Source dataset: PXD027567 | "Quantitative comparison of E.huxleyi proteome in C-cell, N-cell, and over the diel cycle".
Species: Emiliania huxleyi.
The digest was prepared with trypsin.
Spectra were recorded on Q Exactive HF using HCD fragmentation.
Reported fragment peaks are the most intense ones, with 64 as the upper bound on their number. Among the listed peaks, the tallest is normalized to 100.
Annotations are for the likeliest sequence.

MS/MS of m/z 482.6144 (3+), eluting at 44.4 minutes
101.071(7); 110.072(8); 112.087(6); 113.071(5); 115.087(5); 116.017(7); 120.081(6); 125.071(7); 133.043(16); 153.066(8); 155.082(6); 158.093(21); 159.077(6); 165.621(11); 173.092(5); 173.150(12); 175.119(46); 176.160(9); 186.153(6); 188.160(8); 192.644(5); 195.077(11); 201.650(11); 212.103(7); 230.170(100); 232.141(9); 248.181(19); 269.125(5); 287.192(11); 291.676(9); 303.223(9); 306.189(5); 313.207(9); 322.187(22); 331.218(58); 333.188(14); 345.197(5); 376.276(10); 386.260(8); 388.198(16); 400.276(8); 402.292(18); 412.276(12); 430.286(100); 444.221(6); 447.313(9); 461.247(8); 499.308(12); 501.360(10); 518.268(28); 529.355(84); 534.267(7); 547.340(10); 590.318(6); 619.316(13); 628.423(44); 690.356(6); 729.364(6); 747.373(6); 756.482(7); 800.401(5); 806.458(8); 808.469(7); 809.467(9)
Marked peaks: 175.119 (y_1) | 232.141 (y_2) | 333.188 (y_3) | 461.247 (y_4) | 518.268 (y_5) | 619.316 (y_6) | 690.356 (y_7) | 747.373 (y_8) | 331.218 (b_1) | 430.286 (b_2) | 529.355 (b_3) | 628.423 (b_4) | 756.482 (b_6) | 158.093 (y_1-NH3) | 444.221 (y_4-NH3) | 729.364 (y_8-H2O) | 800.401 (y_9-H2O) | 412.276 (b_2-H2O) | 303.223 (a_1) | 402.292 (a_2) | 501.360 (a_3) | 155.082 (internal AT-H2O) | 159.077 (internal TG) | 173.092 (internal AT) | 101.071 (imm. Q) | 112.087 (imm. R-NH3) | 230.170 (whole tag)
Ranking:
1. [TMT6plex]-TVVVAGATGQTGR: confident, 99%
Elemental formula: C58[13C]4H109N18[15N]O20; Measured neutral mass: 1444.821 Da; Stretches of unproven order: none